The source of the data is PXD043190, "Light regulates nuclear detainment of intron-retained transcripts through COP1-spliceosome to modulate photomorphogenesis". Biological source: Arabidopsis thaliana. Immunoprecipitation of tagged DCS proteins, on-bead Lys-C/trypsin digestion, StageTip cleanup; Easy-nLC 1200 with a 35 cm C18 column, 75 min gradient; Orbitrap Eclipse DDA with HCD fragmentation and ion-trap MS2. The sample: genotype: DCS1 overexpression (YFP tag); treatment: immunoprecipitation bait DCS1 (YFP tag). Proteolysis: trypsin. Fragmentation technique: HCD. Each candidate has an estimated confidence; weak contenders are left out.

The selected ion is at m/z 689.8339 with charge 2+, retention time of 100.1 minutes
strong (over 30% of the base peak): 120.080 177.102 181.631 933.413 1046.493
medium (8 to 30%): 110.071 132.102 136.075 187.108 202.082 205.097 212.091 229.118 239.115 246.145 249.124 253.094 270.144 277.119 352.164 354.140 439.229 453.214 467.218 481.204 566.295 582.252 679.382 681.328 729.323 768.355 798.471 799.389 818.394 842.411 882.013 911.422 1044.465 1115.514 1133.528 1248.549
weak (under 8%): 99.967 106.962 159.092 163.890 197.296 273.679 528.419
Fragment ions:
y(1) +L 132.102
y(2) +N 246.145
y(7) 799.389
b(2) +GF 205.097
b(3) +F 352.164
b(4) +E 481.204
b(6) +VT 681.328
b(7) +H 818.394
b(8) +D 933.413
b(8)++ 467.218
b(9) +I 1046.493
b(10) +S 1133.528
y(2)-NH3 229.118
b(10)-H2O 1115.514
a(2) 177.102
a(4) 453.214
internal-SN 202.082
internal-TH 239.115
internal-FE-CO 249.124
internal-HD 253.094
internal-FE 277.119
internal-THD 354.140
imm(H) 110.071
imm(F) 120.080
Sequence: GFFEVTHDISNL
P(correct): 0.99
Other contenders: none
PTMs: none | Elemental formula: C63H91N15O20 | Calculated mass: 1377.6565 Da | Mass error: -2.3 ppm | Backbone bonds with an ion: 10 of 11 | Neutral mass: 1377.653 Da | Cleavage: one end was not made by the enzyme | Residues the ladder does not order: G1-F2